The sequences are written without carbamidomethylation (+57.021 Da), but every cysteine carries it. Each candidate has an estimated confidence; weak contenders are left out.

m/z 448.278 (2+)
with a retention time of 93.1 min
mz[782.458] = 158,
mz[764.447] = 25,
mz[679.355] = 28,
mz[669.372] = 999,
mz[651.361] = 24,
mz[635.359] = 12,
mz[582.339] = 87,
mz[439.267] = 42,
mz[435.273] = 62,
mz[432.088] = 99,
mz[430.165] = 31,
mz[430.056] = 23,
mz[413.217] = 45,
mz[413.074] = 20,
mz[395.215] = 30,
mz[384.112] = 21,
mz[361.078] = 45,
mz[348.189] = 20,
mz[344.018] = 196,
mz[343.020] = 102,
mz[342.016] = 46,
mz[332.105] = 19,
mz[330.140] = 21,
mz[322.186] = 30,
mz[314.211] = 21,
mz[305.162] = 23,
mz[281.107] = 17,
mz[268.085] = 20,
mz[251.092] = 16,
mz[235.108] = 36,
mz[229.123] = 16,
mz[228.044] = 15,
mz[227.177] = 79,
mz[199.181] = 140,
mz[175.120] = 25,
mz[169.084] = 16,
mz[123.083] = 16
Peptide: LLSFIFR, probability 0.99
Intensity explained: 67%
Cleavages seen: 6 of 6
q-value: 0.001
Precursor neutral mass: 894.541 Da
Order not fixed by the main ion series: none
Identified fragments: y5+ at 669.37 | y6+ at 782.46 | a2+ at 199.18 | y4+ at 582.34 | b2+ at 227.18 | y3+ at 435.27 | precursor-H2O++ at 439.27 | internal SF at 235.11 | y2+ at 322.19 | y6-H2O+ at 764.45 | y1+ at 175.12 | y5-H2O+ at 651.36 | y2-NH3+ at 305.16 | b3+ at 314.21

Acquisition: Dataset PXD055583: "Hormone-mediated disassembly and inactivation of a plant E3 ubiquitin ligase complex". Source organism: Arabidopsis thaliana. Proteins were digested with trypsin. The instrument used was TripleTOF 5600.